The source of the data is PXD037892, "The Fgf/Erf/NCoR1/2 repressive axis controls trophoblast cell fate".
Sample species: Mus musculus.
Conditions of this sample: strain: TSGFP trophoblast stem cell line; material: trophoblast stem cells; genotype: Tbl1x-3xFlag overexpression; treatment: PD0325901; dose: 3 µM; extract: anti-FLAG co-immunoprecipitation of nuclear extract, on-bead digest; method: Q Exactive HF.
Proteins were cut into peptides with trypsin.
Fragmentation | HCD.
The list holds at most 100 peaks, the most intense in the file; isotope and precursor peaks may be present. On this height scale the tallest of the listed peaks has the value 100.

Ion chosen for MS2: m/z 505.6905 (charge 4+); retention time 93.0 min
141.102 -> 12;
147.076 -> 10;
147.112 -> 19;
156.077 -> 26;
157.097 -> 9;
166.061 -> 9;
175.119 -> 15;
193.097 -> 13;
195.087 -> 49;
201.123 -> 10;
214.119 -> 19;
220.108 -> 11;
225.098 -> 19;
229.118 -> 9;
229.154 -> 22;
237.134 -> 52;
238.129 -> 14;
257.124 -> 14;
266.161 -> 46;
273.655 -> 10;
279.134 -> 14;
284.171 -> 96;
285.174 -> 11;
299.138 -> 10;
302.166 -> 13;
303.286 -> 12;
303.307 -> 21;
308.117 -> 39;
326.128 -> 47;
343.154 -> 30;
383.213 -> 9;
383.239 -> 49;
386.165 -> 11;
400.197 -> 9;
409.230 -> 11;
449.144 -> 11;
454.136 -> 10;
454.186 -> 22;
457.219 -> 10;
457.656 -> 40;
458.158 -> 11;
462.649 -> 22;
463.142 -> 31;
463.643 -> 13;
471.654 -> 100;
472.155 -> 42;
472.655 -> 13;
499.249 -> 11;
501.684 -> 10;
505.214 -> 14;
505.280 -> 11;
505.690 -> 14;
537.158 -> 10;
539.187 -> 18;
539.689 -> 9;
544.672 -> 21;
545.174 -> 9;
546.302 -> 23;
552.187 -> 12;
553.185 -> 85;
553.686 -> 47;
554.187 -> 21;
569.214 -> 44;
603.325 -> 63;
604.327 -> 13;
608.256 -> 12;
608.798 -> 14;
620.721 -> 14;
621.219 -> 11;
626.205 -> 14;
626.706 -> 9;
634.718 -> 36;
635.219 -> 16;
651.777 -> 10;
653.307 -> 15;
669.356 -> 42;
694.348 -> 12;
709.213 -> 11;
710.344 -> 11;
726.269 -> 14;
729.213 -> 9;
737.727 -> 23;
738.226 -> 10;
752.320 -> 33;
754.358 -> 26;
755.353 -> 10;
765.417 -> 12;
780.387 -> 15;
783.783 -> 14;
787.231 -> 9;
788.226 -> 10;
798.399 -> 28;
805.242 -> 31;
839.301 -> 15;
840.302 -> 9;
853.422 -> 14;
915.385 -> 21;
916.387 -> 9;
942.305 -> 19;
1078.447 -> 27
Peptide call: HGMQDC[Methylthio]SHYYC[Methylthio]GYVHK (prob. 99%)
Chemical formula: C85H118N24O24S5; Theoretical neutral mass: 2018.7354 Da; Explained intensity: 67%; Bond coverage: 14 of 15; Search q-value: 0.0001; From protein: Probable helicase senataxin (Setx, A2AKX3); Taxon: Mus musculus; Measured neutral mass: 2018.733 Da
Fragment assignments:
471.65  b8^2
284.17  y2
553.19  b9^2
603.33  y5
237.13  internal VH
383.24  y3
195.09  b2
326.13  b3
553.69  b9^2 13C
266.16  y2-H2O
569.21  b5
472.16  b8^2 13C
308.12  b3-H2O
634.72  b10^2
752.32  y6
805.24  b7
463.14  b8-NH3^2
1078.45  y8
546.30  y4
737.73  b12^2
454.19  b4
462.65  b8-H2O^2
554.19  b9^2 13C2
544.67  b9-NH3^2
915.39  y7
147.11  y1
225.10  internal SH
942.31  b8
635.22  b10^2 13C
839.30  y13-NH3^2
626.21  b10-NH3^2
783.78  y12^2
726.27  y11^2
505.69  p^4
463.64  b8-NH3^2 13C
472.66  b8^2 13C2
604.33  y5 13C
302.17  y5^2
608.26  y9^2
552.19  b5-NH3
709.21  b11^2
285.17  y2 13C
651.78  y10^2
738.23  b12^2 13C
457.22  internal GYVH
273.66  y4^2
537.16  internal C[Methylthio]SHY
916.39  y7 13C
545.17  b9-NH3^2 13C
400.20  internal YVH
729.21  b12-NH3^2
787.23  b7-H2O
626.71  b10-NH3^2 13C